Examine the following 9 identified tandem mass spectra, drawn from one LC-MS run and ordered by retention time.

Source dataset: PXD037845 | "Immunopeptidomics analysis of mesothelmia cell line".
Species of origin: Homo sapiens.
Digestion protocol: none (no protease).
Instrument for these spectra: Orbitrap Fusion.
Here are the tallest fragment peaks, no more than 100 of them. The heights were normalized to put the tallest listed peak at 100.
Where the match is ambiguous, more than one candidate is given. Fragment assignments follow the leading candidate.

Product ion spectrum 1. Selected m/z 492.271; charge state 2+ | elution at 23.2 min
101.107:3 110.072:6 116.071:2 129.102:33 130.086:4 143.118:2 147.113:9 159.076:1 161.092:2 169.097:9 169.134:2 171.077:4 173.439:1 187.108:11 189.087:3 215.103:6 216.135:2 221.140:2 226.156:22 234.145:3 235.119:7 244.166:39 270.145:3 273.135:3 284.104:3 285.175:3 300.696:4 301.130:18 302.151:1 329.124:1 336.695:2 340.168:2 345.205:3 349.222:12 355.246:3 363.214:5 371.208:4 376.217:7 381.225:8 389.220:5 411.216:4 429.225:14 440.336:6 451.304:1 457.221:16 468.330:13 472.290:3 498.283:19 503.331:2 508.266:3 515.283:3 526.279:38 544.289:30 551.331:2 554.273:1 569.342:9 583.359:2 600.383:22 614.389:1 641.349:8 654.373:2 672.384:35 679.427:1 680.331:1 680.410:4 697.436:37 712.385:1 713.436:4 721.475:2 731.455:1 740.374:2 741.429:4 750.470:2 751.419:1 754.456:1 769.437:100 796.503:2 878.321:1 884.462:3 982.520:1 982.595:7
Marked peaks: 769.44 (y6); 244.17 (y2); 526.28 (y4-18); 672.38 (y5); 129.10 (y1-18); 544.29 (y4); 226.16 (y2-18); 429.23 (int(KYH)); 187.11 (a2); 147.11 (y1); 381.23 (y3); 215.10 (b2); 110.07 (Imm-H); 363.21 (y3-18); 389.22 (int(PKY)); 130.09 (y1-17); 884.46 (y7); 101.11 (Imm-K); 336.70 (y5(2+)); 740.37 (b6)
Proposed sequence: VDPKYHPK - 99%
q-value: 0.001
Source protein: Vigilin (HDLBP, Q00341)
Order not shown by the fragments: none
Likely also present: STVPPSLRK, 2+, precursor 492.80. Ions: 189.09 (b2); 503.33 (y4); 600.38 (y5); 697.44 (y6); 796.50 (y7)

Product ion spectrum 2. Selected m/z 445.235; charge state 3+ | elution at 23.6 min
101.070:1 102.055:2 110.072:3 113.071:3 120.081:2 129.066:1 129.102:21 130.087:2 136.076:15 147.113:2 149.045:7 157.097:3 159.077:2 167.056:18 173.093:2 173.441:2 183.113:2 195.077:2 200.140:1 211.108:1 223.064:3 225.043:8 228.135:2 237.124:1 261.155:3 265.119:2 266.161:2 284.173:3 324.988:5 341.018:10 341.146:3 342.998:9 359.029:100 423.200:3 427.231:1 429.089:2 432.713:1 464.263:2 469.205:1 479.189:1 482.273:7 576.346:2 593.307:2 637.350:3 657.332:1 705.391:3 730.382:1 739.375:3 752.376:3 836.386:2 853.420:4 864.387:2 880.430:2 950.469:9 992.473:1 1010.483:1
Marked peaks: 129.10 (a2); 950.47 (y8); 482.27 (y4); 853.42 (y7); 110.07 (Imm-H); 284.17 (y2); 157.10 (b2); 739.38 (y6); 341.15 (int(PNE)); 147.11 (y1); 130.09 (y1-17); 102.06 (Imm-E); 593.31 (y5-17); 464.26 (y4-18); 266.16 (y2-18); 836.39 (y7-17); 101.07 (Imm-Q); 469.21 (int(PNEQ))
Proposed sequence: GVLNPNEQPTHK - 99%
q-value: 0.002
Source protein: Translation factor GUF1, mitochondrial (GUF1, Q8N442)
Order not shown by the fragments: G1-V2, L3-N4, E7-Q8, P9-T10

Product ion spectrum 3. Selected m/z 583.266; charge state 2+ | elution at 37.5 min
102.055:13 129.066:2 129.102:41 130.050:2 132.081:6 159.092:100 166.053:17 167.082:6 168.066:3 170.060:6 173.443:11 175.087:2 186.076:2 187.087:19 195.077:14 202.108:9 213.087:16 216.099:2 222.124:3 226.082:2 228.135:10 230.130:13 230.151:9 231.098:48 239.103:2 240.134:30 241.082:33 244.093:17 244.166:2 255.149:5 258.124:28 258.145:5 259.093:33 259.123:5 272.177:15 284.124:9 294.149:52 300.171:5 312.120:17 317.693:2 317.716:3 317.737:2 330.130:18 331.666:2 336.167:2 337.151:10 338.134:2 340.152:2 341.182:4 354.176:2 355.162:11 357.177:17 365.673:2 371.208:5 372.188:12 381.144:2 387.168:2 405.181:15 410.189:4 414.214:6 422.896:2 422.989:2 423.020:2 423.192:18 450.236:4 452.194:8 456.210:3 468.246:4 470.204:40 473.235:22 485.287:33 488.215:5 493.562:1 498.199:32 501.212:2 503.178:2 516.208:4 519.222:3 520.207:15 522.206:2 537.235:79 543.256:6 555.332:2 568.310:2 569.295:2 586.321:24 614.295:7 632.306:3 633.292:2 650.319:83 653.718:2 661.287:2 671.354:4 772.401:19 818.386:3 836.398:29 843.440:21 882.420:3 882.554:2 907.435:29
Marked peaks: 159.09 (Imm-W); 650.32 (y5); 537.24 (y4); 294.15 (y2); 231.10 (a2); 259.09 (b2); 241.08 (b2-18); 498.20 (b4-18); 240.13 (int(EK-18)); 836.40 (y6); 907.44 (y7); 258.12 (int(AW)); 586.32 (y5-64); 473.24 (y4-64); 843.44 (y7-64); 772.40 (y6-64); 330.13 (b3); 423.19 (y3); 166.05 (y1); 357.18 (int(INE)); 312.12 (b3-18); 244.09 (int(NE)); 405.18 (y3-18); 272.18 (int(WI-28)); 520.21 (y4-17); 230.13 (int(AW-28)); 102.06 (a1); 372.19 (int(NEK)); 228.14 (int(IN)); 230.15 (y2-64); 414.21 (int(WIN)); 543.26 (int(WINE)); 488.22 (a4); 300.17 (int(WI)); 258.15 (int(EK)); 371.21 (int(AWI)); 516.21 (b4); 410.19 (y6-17(2+)); 632.31 (y5-18); 519.22 (y4-18); 818.39 (y6-18); 633.29 (y5-17); 387.17 (int(EAW)); 354.18 (int(NEK-18)); 216.10 (int(NE-28)); 226.08 (int(NE-18))
Proposed sequence: EEAWINEKM(+15.99) - 99%
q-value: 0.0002
Source protein: Spectrin alpha chain, non-erythrocytic 1 (SPTAN1, Q13813)
Order not shown by the fragments: none

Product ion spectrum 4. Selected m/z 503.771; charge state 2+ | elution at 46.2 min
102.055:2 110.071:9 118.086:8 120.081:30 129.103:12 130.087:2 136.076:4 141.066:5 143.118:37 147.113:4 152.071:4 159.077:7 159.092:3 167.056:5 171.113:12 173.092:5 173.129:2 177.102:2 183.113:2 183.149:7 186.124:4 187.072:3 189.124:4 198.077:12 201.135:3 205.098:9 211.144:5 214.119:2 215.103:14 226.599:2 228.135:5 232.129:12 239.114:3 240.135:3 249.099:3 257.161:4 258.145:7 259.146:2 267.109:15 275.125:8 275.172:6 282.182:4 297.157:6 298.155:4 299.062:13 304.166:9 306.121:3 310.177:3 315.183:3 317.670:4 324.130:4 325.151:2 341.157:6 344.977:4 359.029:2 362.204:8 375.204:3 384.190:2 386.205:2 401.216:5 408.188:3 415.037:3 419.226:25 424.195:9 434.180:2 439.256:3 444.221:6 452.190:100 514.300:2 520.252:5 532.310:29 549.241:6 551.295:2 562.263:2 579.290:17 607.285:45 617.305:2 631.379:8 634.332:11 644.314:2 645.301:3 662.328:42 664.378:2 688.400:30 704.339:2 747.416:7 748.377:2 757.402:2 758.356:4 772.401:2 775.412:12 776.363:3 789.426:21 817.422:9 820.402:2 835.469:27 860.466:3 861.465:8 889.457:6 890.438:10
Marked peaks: 452.19 (b4); 662.33 (b6); 267.11 (b2); 215.10 (y2-17); 232.13 (y2); 775.41 (b7); 634.33 (a6); 110.07 (Imm-H); 424.20 (a4); 275.13 (b5(2+)); 118.09 (y1); 861.47 (a8); 747.42 (a7); 889.46 (b8); 549.24 (b5); 324.13 (b3); 645.30 (b6-17); 239.11 (a2); 249.10 (b2-18); 306.12 (b3-18); 644.31 (b6-18); 226.60 (b4(2+)); 102.06 (Imm-E); 214.12 (y2-18); 757.40 (b7-18); 434.18 (b4-18)
Proposed sequence: HEGQPLLNV - 99%
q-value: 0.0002
Source protein: Cadherin-2 (CDH2, P19022)
Order not shown by the fragments: H1-E2
Likely also present: AVFGVIGSQK, 2+, precursor 503.29. Ions: 147.11 (y1); 171.11 (b2); 275.17 (y2); 362.20 (y3); 375.20 (b4); 419.23 (y4); 532.31 (y5); 631.38 (y6); 688.40 (y7); 835.47 (y8)

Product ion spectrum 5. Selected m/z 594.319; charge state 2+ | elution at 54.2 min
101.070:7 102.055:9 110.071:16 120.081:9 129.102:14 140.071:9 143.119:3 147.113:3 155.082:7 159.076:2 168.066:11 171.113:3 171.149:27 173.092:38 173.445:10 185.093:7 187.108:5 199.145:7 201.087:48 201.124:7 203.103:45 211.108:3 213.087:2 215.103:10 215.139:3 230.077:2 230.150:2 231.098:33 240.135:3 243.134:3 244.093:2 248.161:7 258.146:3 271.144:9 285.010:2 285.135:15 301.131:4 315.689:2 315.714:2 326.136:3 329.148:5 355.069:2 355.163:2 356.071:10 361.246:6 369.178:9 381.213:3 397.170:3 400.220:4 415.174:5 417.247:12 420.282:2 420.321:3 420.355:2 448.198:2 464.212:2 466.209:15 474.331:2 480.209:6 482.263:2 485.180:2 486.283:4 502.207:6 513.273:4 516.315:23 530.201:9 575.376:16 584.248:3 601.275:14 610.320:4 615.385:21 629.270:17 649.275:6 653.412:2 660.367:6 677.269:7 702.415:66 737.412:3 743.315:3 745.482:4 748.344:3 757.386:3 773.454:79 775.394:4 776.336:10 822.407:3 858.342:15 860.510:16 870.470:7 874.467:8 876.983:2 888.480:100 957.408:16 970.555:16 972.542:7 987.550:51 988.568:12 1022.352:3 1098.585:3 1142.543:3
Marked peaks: 888.48 (y8); 773.45 (y7); 702.42 (y6); 987.55 (y9); 201.09 (b2); 173.09 (a2); 516.32 (y4); 615.39 (y5); 417.25 (y3); 215.10 (int(VD)); 102.06 (Imm-E); 870.47 (y8-18); 187.11 (int(SV)); 400.22 (y3-17); 243.13 (y2-18); 258.15 (int(ASV)); 397.17 (b4-18); 240.14 (int(ASV-18)); 1098.59 (y10-18); 159.08 (int(AS))
Proposed sequence: AEVDASVVREI - 99%
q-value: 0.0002
Source protein: Cytochrome b-c1 complex subunit 1, mitochondrial (UQCRC1, P31930)
Order not shown by the fragments: A1-E2, R9-I11
Likely also present: VVQDGITLITK, 2+, precursor 593.86. Ions: 147.11 (y1); 199.15 (b2); 248.16 (y2); 361.25 (y3); 474.33 (y4); 575.38 (y5); 745.48 (y7); 860.51 (y8); 988.57 (y9)

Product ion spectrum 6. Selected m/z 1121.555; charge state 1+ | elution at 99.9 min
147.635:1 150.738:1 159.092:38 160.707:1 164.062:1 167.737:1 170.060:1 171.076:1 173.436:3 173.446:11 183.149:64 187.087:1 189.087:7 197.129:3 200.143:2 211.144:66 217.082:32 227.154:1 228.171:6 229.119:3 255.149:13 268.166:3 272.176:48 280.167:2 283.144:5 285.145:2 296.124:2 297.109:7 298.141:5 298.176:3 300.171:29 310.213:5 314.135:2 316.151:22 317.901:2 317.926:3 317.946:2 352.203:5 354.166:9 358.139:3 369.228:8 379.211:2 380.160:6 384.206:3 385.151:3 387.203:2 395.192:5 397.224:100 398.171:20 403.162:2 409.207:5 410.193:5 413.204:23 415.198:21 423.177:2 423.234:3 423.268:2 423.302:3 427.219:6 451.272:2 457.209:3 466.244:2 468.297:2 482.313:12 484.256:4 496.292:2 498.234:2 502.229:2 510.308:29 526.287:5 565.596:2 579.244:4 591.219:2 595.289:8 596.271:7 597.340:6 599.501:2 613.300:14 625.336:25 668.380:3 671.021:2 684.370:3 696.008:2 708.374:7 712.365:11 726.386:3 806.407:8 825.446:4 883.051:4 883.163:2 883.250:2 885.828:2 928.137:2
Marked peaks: 397.22 (int(PIW)); 159.09 (Imm-W); 217.08 (b2); 510.31 (int(PIWL)); 625.34 (int(PIWLD)); 413.20 (b4); 316.15 (b3); 415.20 (int(WLD)); 712.37 (b6); 806.41 (y6); 297.11 (y2); 189.09 (a2); 596.27 (y4); 410.19 (y3); 526.29 (b5); 310.21 (int(VPI)); 395.19 (b4-18); 825.45 (b7); 684.37 (a6); 496.29 (int(VPIW))
Proposed sequence: SEVPIWLDY - 99%
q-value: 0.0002
Source protein: Autophagy-related protein 2 homolog A (ATG2A, Q2TAZ0)
Order not shown by the fragments: S1-E2, D8-Y9

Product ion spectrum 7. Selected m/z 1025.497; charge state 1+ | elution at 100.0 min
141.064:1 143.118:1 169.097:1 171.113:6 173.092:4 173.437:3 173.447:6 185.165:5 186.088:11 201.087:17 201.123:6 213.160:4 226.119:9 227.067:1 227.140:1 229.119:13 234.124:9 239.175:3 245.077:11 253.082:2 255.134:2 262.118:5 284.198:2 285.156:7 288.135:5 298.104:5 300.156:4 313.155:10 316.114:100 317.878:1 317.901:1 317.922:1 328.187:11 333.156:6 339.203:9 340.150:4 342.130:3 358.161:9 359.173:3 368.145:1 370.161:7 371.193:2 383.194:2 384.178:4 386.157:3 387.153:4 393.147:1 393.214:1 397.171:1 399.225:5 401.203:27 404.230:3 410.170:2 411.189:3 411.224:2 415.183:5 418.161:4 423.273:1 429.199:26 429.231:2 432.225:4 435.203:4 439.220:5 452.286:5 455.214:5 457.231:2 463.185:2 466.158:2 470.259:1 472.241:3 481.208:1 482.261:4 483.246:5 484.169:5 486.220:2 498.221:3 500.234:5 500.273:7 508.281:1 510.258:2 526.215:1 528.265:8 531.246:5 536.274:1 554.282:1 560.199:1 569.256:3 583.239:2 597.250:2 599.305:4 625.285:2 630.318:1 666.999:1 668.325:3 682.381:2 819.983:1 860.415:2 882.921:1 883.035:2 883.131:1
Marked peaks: 316.11 (b3); 401.20 (a4); 429.20 (b4); 201.09 (b2); 328.19 (int(DLV)); 313.16 (y2); 358.16 (int(EDL)); 528.27 (b5); 500.27 (a5); 285.16 (int(VAN)); 333.16 (int(ANF)); 399.23 (int(DLVA)); 599.31 (b6); 173.09 (a2); 432.23 (int(VANF)); 340.15 (int(EDL-18)); 411.19 (b4-18); 284.20 (int(LVA)); 860.42 (b8); 457.23 (int(EDLV)); 510.26 (b5-18); 481.21 (y4-17)
Proposed sequence: AEDLVANFF - 99%
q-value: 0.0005
Source protein: Proteasome activator complex subunit 3 (PSME3, P61289)
Order not shown by the fragments: A1-E2

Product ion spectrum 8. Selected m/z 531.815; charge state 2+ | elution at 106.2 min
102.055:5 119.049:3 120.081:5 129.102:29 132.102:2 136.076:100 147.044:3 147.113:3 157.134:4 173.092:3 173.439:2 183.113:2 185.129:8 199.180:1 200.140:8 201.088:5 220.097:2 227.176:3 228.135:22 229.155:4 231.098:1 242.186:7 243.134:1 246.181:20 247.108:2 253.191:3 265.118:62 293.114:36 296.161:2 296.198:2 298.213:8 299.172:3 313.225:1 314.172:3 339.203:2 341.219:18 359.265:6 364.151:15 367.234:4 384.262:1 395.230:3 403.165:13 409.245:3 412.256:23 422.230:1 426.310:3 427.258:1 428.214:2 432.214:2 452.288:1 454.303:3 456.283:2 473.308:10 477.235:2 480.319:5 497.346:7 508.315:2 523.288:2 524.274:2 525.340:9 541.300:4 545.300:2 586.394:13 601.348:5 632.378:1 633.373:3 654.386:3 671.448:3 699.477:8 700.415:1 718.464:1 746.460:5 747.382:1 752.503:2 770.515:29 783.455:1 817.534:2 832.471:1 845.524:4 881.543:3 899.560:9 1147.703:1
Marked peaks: 136.08 (Imm-Y); 265.12 (a2); 293.11 (b2); 770.52 (y7); 412.26 (int(ALLN)); 228.14 (int(LN)); 246.18 (y2); 341.22 (int(LLN)); 364.15 (b3); 586.39 (y5); 473.31 (y4); 899.56 (y8); 699.48 (y6); 298.21 (int(ALL)); 200.14 (int(LN-28)); 185.13 (int(AL)); 242.19 (int(IK)); 359.27 (y3); 102.06 (Imm-E); 201.09 (int(EA)); 157.13 (int(AL-28)); 229.16 (y2-17); 314.17 (int(EAL)); 454.30 (int(LLNI)); 881.54 (y8-18); 173.09 (int(EA-28)); 227.18 (int(LL)); 477.24 (b4); 296.16 (int(EAL-18)); 456.28 (y4-17); 427.26 (int(EALL)); 199.18 (int(LL-28))
Proposed sequence: YEALLNIKV - 99%
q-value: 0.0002
Source protein: Keratin, type I cytoskeletal 18 (KRT18, P05783)
Order not shown by the fragments: K8-V9

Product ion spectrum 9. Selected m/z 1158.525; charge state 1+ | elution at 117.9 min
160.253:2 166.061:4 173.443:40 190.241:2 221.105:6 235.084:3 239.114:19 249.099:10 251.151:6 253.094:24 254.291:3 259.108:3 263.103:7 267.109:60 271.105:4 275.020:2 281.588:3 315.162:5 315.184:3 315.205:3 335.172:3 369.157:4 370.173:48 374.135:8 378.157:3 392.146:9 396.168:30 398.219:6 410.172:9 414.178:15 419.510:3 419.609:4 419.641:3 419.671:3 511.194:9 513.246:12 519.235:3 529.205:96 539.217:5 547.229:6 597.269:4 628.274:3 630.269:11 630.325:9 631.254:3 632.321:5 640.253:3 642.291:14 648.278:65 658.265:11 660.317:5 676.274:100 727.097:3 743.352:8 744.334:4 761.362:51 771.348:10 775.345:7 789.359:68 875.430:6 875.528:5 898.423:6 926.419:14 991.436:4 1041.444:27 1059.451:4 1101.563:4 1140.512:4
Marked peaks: 676.27 (b5); 529.21 (b4); 789.36 (b6); 648.28 (a5); 267.11 (b2); 761.36 (a6); 370.17 (y3); 1041.44 (b8); 253.09 (int(HD)); 239.11 (a2); 414.18 (b3); 926.42 (b7); 513.25 (int(DFIH)); 658.27 (b5-18); 771.35 (b6-18); 630.33 (y5); 511.19 (b4-18); 410.17 (int(FDF)); 392.15 (int(EFD)); 374.14 (int(EFD-18)); 263.10 (int(FD)); 898.42 (a7); 251.15 (int(IH)); 398.22 (int(FIH)); 539.22 (int(EFDF)); 1140.51 (parent-18)
Proposed sequence: HEFDFIHDV - 99%
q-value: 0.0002
Source protein: Lactadherin (MFGE8, Q08431)
Order not shown by the fragments: H1-E2